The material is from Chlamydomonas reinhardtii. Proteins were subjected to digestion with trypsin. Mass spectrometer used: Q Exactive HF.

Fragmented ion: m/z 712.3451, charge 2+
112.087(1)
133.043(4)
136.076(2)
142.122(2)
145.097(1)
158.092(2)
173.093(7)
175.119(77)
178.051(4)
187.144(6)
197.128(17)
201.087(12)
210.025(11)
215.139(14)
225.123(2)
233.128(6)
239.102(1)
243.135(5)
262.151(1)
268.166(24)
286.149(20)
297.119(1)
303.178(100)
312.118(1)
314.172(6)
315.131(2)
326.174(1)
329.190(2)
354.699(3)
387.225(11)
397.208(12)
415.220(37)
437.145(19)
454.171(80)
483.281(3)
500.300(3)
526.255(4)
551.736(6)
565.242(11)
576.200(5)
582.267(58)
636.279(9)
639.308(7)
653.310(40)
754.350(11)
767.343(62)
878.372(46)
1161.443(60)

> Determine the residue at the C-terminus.
Arginine [R].

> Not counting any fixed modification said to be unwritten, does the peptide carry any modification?
Yes, report trioxidation on C10.

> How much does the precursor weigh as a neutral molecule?
Applying (m/z − 1.00728) × 2 yields 1422.676 Da.

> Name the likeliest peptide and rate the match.
LTAEIENAKC(triox)QR, probability 90%

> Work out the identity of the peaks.
* 112.087 = imm. R-NH3
* 145.097 = internal TA-CO
* 158.092 = y1-NH3
* 173.093 = internal TA
* 175.119 = y1
* 187.144 = a2
* 197.128 = b2-H2O
* 201.087 = internal AE
* 215.139 = b2
* 225.123 = internal EI-H2O
* 243.135 = internal EI
* 268.166 = b3-H2O
* 286.149 = y2-NH3
* 297.119 = internal ENA-H2O
* 303.178 = y2
* 314.172 = internal AEI
* 315.131 = internal ENA
* 387.225 = a4
* 397.208 = b4-H2O
* 415.220 = b4
* 437.145 = y3-NH3
* 454.171 = y3
* 565.242 = y4-NH3
* 582.267 = y4
* 636.279 = y5-NH3
* 653.310 = y5
* 767.343 = y6
* 878.372 = y7-H2O

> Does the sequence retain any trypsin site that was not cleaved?
1 missed: after K9.

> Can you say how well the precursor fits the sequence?
Since the calculated m/z is 712.3459, the error works out to -1.2 ppm.

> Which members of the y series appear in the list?
y1, y2, y3, y4, y5 and y6.

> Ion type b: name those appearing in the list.
b2 and b4.